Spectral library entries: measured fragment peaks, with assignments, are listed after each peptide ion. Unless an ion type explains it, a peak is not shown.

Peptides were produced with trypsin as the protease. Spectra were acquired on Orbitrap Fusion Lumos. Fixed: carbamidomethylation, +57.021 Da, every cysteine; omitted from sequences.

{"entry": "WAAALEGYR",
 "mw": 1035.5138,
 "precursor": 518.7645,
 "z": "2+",
 "ions": [[779.402, 100, "y7"], [850.440, 66, "y8"], [159.091, 40, "Imm-W"], [230.128, 29, "a2"], [258.123, 25, "b2"], [637.328, 24, "y5"], [395.203, 19, "y3"], [524.245, 15, "y4"], [329.159, 11, "b3"], [175.119, 6, "y1"], [115.087, 6, "internal AA-CO"], [136.076, 3, "Imm-Y"], [400.196, 2, "b4"], [378.176, 2, "y3-NH3"], [762.378, 2, "y7-NH3"], [338.183, 2, "y2"], [506.231, 1, "y4-H2O"], [143.081, 1, "internal AA"], [372.203, 1, "a4"]]}
Assignment confidence: very strong, 99%